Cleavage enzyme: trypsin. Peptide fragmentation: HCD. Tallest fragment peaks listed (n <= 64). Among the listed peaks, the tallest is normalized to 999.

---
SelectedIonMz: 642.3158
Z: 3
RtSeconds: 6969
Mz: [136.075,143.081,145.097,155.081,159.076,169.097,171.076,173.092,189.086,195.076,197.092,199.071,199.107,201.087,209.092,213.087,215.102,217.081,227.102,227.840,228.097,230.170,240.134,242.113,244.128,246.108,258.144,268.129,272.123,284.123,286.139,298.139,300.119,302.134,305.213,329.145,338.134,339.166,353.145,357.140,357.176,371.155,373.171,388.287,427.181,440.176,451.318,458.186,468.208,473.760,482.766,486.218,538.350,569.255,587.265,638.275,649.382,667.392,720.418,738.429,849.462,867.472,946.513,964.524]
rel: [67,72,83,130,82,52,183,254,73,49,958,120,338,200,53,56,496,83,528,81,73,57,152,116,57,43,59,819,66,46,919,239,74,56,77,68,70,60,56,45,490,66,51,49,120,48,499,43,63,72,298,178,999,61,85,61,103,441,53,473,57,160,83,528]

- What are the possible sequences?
  (+42.01)-ATAAETSASEPEAESK(+304.21) - very strong, 99%

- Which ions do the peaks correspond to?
  internal-AA = 143.08, internal-TA-CO = 145.10, internal-TA-H2O = 155.08, internal-SA = 159.08, internal-TS-H2O = 171.08, internal-TA = 173.09, internal-TS = 189.09, b2-H2O+ = 197.09, internal-SE-H2O = 199.07, internal-EP-CO = 199.11, internal-AE = 201.09, internal-EP-H2O = 209.09, b2+ = 215.10, internal-SE = 217.08, internal-EP = 227.10, internal-SAS-H2O = 228.10, internal-TAA = 244.13, internal-SAS = 246.11, a3+ = 258.14, b3-H2O+ = 268.13, internal-AAE = 272.12, internal-AET-H2O = 284.12, b3+ = 286.14, internal-PEA = 298.14, internal-AET = 302.13, cleaved tag = 305.21, b4-H2O+ = 339.17, b4+ = 357.18, internal-TAAE = 373.17, internal-EPEA = 427.18, y1+ = 451.32, b5-H2O+ = 468.21, y6-H2O++ = 473.76, y6++ = 482.77, b5+ = 486.22, y2+ = 538.35, b6-H2O+ = 569.26, b6+ = 587.27, y3-H2O+ = 649.38, y3+ = 667.39, y4-H2O+ = 720.42, y4+ = 738.43, y5-H2O+ = 849.46, y5+ = 867.47, y6-H2O+ = 946.51, y6+ = 964.52

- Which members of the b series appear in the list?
  b2, b3, b4, b5 and b6.

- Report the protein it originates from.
  Spliceosome associated factor 3, U4/U6 recycling protein (SART3, Q15020), residues 2 to 17.

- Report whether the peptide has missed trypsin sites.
  Count: 0.